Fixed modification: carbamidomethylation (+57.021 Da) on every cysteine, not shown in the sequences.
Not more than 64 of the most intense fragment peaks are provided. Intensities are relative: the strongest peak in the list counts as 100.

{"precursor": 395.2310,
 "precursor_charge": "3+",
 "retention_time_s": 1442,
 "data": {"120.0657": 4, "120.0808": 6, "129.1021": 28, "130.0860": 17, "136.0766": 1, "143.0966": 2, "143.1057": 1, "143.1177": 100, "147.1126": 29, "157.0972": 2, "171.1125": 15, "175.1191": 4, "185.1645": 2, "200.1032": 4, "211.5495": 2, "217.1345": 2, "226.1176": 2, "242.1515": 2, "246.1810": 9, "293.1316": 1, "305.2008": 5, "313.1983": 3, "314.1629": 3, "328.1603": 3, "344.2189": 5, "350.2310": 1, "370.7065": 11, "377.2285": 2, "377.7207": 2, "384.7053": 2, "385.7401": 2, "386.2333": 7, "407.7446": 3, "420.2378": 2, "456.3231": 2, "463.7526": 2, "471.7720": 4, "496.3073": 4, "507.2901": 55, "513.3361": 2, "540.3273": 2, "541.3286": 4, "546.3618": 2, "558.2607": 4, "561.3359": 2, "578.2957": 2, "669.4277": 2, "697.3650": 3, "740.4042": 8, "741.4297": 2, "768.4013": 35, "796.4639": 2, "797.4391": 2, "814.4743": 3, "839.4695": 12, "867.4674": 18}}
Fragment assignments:
129.1021 → y1-H2O
130.0860 → y1-NH3
143.1177 → a2
147.1126 → y1
171.1125 → b2
200.1032 → internal-AQ
242.1515 → b3
246.1810 → y2
350.2310 → y6^2
407.7446 → y7^2
456.3231 → y4
471.7720 → y8^2
507.2901 → y9^2
796.4639 → y7-H2O
797.4391 → y7-NH3
814.4743 → y7
Ranked matches:
1. GIAQDRSPLVK, probability 99%
PTMs: none
Formula: C51H90N16O16
Monoisotopic mass: 1182.6721 Da
Share of listed intensity explained: 60%
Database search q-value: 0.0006
Organism: Mus musculus
Observed mass: 1182.671 Da
Residues the ladder does not order: G1-I2, R6-S7, P8-L9

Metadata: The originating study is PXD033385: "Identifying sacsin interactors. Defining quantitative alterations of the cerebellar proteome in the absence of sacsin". Organisms in this study: Homo sapiens and Mus musculus. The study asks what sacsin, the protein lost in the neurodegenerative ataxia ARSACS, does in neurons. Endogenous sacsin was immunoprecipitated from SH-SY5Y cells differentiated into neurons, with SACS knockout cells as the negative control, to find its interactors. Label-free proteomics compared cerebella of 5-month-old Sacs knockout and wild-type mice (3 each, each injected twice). Experimental condition: strain: C57BL/6; material: cerebellum; genotype: Sacs knockout; extract: whole tissue lysate (8 M urea); method: Orbitrap Exploris 480. Digest: trypsin. Method used for fragmentation: HCD.